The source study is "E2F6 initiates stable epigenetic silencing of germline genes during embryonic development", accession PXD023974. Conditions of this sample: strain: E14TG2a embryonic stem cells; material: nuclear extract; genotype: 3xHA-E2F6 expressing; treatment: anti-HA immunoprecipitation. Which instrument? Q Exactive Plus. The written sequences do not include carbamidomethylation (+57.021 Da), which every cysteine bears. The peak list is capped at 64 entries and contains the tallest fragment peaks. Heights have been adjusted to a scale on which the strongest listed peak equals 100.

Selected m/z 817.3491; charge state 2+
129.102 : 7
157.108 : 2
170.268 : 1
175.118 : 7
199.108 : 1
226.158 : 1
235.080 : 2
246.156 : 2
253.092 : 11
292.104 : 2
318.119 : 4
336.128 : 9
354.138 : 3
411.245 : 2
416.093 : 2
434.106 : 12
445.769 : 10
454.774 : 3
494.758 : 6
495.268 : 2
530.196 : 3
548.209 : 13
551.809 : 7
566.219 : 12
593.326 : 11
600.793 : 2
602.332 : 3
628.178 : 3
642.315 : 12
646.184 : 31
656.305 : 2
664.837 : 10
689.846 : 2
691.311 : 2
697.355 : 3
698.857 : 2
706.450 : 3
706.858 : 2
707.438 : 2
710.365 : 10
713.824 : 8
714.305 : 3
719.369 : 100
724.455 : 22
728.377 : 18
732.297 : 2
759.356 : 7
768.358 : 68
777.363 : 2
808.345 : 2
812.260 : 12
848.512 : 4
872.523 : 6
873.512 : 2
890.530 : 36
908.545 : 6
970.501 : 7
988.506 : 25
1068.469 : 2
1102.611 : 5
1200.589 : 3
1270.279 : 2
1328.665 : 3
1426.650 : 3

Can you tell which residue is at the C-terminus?
R = arginine.

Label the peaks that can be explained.
y(1) +R = 175.118, y(2) +A = 246.156, y(6) = 724.455, y(8) +PS(+79.97) = 988.506, y(8)++ = 494.758, y(10) +PD = 1200.589, y(10)++ = 600.793, b(2) +HD = 253.092, b(3) +T(+79.97) = 434.106, b(5) +PD = 646.184, y(1)-H2O = 157.108, y(8)-H3PO4 = 890.530, y(8)-H2O = 970.501, y(8)-H3PO4++ = 445.769, y(10)-H3PO4 = 1102.611, y(10)-H3PO4++ = 551.809, y(11)-H3PO4++ = 642.315, b(2)-H2O = 235.080, b(3)-H3PO4 = 336.128, b(3)-H2O = 416.093, b(5)-H3PO4 = 548.209, b(5)-H2O = 628.178, b(7)-H3PO4 = 812.260, prec-H3PO4++ = 768.358, prec-H2O++ = 808.345, y(8)++ isotope = 495.268

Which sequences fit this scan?
1. HDT(+79.97)PDPS(+79.97)PPRKAR (99%)

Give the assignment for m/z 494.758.
m/z 494.758 is labelled y(8)++, which refers to the last 8 residues (PSPPRKAR), charge 2+.